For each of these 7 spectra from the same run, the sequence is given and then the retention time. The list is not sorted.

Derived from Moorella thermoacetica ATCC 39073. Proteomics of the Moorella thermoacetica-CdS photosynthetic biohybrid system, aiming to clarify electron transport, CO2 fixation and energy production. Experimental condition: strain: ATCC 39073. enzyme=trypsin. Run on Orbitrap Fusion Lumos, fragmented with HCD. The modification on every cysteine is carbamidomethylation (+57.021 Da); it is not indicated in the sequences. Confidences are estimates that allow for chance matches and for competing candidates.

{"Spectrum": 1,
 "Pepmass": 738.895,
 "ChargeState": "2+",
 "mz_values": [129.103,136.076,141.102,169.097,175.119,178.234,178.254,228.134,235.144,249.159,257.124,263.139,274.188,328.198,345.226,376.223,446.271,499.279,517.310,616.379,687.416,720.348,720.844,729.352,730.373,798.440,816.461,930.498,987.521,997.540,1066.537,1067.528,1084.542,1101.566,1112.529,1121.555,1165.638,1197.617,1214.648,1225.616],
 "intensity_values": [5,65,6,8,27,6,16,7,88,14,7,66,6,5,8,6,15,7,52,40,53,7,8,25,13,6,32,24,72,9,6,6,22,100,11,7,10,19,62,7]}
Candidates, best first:
- VYLNGNEAVATAVR [confident]
Fragment assignments: 136.076 Imm-Y; 175.119 y(1); 228.134 internal LN; 235.144 a(2); 263.139 b(2); 274.188 y(2); 328.198 y(3)-17; 345.226 y(3); 376.223 b(3); 446.271 y(4); 517.310 y(5); 616.379 y(6); 687.416 y(7); 798.440 y(8)-18; 816.461 y(8); 930.498 y(9); 987.521 y(10); 1084.542 y(11)-17; 1101.566 y(11); 1197.617 y(12)-17; 1214.648 y(12)
Elution time: 48.0 minutes

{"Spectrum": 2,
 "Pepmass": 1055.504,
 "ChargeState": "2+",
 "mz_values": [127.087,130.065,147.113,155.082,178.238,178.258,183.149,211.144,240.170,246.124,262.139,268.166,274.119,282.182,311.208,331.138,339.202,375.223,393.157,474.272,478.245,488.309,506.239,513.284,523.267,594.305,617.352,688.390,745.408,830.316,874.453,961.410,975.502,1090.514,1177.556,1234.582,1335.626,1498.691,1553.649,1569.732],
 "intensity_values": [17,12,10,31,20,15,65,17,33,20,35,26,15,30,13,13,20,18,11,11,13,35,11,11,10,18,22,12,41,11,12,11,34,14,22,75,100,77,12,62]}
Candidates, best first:
- SWGPIAYTGSDTEGAELIDK [confident]
Fragment assignments: 127.087 internal GP-28; 147.113 y(1); 155.082 internal GP; 183.149 internal PI-28; 211.144 internal PI; 246.124 a(2); 262.139 y(2); 268.166 internal GPI; 274.119 b(2); 282.182 internal PIA; 331.138 b(3); 339.202 internal GPIA; 375.223 y(3); 488.309 y(4); 523.267 b(5)-18; 594.305 b(6)-18; 617.352 y(5); 688.390 y(6); 745.408 y(7); 874.453 y(8); 975.502 y(9); 1090.514 y(10); 1177.556 y(11); 1234.582 y(12); 1335.626 y(13); 1498.691 y(14); 1569.732 y(15)
Elution time: 87.8 minutes

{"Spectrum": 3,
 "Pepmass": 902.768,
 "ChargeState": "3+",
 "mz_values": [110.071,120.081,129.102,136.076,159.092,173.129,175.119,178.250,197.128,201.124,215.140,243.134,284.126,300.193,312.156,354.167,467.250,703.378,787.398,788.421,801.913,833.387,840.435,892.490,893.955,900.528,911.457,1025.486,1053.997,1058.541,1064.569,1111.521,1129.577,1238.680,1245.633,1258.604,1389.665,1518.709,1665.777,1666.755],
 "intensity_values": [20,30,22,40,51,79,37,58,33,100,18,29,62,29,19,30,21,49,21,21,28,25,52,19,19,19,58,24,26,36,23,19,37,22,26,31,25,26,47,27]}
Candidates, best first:
- TVVWNGPMGVFEMEAFAHGTEAVAR [confident]
Fragment assignments: 110.071 Imm-H; 120.081 Imm-F; 159.092 Imm-W; 173.129 a(2); 175.119 y(1); 201.124 b(2); 300.193 b(3); 703.378 y(7); 833.387 y(15)^2; 840.435 y(8); 1025.486 y(19)^2; 1053.997 y(20)^2; 1058.541 y(10); 1129.577 y(11); 1258.604 y(12); 1389.665 y(13); 1518.709 y(14); 1665.777 y(15)
Elution time: 106.7 minutes

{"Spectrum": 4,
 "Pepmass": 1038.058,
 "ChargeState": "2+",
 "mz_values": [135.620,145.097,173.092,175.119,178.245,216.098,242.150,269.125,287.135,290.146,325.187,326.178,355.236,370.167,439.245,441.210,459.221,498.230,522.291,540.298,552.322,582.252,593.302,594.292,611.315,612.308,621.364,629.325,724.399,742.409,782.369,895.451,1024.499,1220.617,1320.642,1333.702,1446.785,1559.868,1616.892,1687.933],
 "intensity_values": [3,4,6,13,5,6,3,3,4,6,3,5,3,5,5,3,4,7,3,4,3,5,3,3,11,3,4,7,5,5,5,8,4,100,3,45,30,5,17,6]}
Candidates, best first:
- TASQAGLIIPVEITVYEDR [confident]
Fragment assignments: 145.097 a(2); 173.092 b(2); 175.119 y(1); 216.098 internal SQ; 242.150 internal AGL; 269.125 internal ASQ-18; 287.135 internal ASQ; 290.146 y(2); 355.236 internal AGLI; 441.210 b(5)-18; 459.221 b(5); 498.230 b(6)-18; 582.252 y(4); 611.315 b(7)-18; 629.325 b(7); 724.399 b(8)-18; 742.409 b(8); 782.369 y(6); 895.451 y(7); 1024.499 y(8); 1220.617 y(10); 1333.702 y(11); 1446.785 y(12); 1559.868 y(13); 1616.892 y(14); 1687.933 y(15)
Elution time: 102.5 minutes

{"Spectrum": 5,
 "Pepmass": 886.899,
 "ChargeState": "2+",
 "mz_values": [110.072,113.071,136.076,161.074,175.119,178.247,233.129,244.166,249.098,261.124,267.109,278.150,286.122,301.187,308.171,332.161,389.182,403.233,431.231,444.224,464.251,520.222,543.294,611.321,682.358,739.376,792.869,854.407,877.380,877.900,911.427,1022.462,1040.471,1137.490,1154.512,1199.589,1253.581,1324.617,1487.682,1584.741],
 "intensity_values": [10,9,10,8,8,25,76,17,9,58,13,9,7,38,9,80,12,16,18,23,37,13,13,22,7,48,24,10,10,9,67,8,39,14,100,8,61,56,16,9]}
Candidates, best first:
- GMPYAVNEGDGAFYGPK [confident]
Fragment assignments: 136.076 Imm-Y; 161.074 a(2); 233.129 internal PY-28; 244.166 y(2); 261.124 internal PY; 286.122 b(3); 301.187 y(3); 332.161 internal PYA; 431.231 internal PYAV; 464.251 y(4); 520.222 b(5); 611.321 y(5); 682.358 y(6); 739.376 y(7); 792.869 y(15)^2; 854.407 y(8); 877.900 parent-18^2; 911.427 y(9); 1022.462 y(10)-18; 1040.471 y(10); 1137.490 y(11)-17; 1154.512 y(11); 1253.581 y(12); 1324.617 y(13); 1487.682 y(14); 1584.741 y(15)
Elution time: 68.8 minutes

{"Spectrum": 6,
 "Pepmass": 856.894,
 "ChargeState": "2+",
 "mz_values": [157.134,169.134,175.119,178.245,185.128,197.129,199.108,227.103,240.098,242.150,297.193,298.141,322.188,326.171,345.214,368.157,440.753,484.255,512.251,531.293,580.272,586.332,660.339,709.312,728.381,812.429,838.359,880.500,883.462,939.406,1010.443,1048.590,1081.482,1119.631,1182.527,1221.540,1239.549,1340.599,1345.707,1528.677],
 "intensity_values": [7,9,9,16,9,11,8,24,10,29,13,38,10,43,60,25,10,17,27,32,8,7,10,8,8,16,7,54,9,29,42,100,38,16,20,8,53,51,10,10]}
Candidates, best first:
- LAGMTGTAATEEEEFR [confident]
Fragment assignments: 157.134 a(2); 175.119 y(1); 185.128 b(2); 242.150 b(3); 322.188 y(2); 580.272 y(4); 709.312 y(5); 838.359 y(6); 939.406 y(7); 1010.443 y(8); 1081.482 y(9); 1182.527 y(10); 1221.540 y(11)-18; 1239.549 y(11); 1340.599 y(12)
Elution time: 57.2 minutes

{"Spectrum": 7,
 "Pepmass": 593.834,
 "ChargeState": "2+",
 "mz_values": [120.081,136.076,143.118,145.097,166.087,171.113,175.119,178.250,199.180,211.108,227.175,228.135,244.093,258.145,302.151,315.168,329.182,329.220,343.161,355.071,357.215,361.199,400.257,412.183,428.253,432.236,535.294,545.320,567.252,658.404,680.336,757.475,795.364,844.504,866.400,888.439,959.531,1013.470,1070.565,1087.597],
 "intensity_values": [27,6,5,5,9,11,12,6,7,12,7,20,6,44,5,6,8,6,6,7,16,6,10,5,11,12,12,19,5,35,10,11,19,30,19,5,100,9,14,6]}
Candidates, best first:
- VQDSVILAWR [confident]
Fragment assignments: 175.119 y(1); 199.180 internal IL-28; 211.108 b(2)-17; 227.175 internal IL; 228.135 b(2); 244.093 internal QD; 315.168 a(3); 343.161 b(3); 361.199 y(2); 412.183 b(4)-18; 432.236 y(3); 535.294 y(9)-18^2; 545.320 y(4); 658.404 y(5); 757.475 y(6); 844.504 y(7); 959.531 y(8); 1070.565 y(9)-17; 1087.597 y(9)
Elution time: 74.8 minutes